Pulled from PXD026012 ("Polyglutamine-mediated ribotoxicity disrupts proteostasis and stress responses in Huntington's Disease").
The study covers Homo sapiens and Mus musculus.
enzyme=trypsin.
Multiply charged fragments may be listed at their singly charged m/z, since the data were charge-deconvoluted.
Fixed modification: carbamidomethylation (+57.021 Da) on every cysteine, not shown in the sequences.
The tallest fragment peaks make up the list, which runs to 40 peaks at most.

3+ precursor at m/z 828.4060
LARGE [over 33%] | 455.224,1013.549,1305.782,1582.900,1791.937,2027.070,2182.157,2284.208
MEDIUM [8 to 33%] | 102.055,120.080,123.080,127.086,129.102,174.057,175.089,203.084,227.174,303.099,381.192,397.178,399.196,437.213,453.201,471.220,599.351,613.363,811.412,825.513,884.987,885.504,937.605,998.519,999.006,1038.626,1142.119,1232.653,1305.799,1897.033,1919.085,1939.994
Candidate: [+42.0106]-MEANGFGLQNFPELKNDTFLR (fairly high)
Precursor error: +0.4 ppm
Share of listed intensity explained: 16%
Cleavages seen: 6 of 20
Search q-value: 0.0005
Observed mass: 2482.196 Da
Residues the ladder does not order: A3-N4, G5-F6, G7-L8, Q9-F11, P12-R21
Assignments: 1232.653 (y10); 811.412 (y13++ +QNF); 1791.937 (y15 +GL); 998.519 (y17++ +GF); 174.057 (b1 +[+42.0106]-M); 303.099 (b2 +E); 102.055 (E immonium); 120.080 (F immonium)